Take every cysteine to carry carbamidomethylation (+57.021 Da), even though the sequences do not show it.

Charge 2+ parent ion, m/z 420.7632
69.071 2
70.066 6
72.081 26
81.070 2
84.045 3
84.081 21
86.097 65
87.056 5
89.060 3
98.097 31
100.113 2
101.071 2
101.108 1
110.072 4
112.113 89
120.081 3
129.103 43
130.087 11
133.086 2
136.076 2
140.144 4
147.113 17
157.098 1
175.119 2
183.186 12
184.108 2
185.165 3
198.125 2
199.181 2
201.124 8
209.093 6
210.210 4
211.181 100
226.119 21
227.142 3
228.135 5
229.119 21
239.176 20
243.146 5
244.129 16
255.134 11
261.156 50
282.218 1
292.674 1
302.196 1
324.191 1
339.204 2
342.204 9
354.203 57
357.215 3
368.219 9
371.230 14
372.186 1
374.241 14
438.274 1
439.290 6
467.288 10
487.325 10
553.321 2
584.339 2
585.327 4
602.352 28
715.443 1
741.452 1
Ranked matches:
  (+26)-VLDLINK (high)
Mods: an acetaldehyde adduct on the N-terminus | Calculated mass: 839.5117 Da | Precursor mass error: +0.2 ppm | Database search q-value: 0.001 | Order not fixed by the main ion series: none
Peak identities: 72.081 (V immonium), 84.081 (K-NH3 immonium), 86.097 (L/I immonium), 87.056 (N immonium), 98.097 (a1), 101.108 (K immonium), 129.103 (y1-H2O), 130.087 (y1-NH3), 147.113 (y1), 201.124 (int. LD-CO), 211.181 (a2), 228.135 (int. IN), 229.119 (int. LD), 239.176 (b2), 243.146 (y2-H2O), 244.129 (y2-NH3), 261.156 (y2), 292.674 (y5-H2O++), 342.204 (int. LDL), 354.203 (b3), 357.215 (y3-NH3), 374.241 (y3), 439.290 (a4), 467.288 (b4), 487.325 (y4), 584.339 (y5-H2O), 585.327 (y5-NH3), 602.352 (y5), 715.443 (y6)

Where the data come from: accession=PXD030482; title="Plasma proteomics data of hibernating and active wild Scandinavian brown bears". The sample under study is from Ursus arctos arctos. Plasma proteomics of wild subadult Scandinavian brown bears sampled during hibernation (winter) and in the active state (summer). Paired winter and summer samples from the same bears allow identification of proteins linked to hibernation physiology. EDTA plasma denatured with deoxycholate, reduced, alkylated, 50K MWCO filtration, permeate trypsin digested, StageTip desalted; nanoLC (C18, 60 min gradient) Q Exactive HF, data-dependent top-20 HCD, positive mode. Experimental condition: material: blood plasma (EDTA); extract: 50K MWCO filter permeate. Enzyme: trypsin. The instrument in this experiment was Q Exactive HF; ions were fragmented by HCD.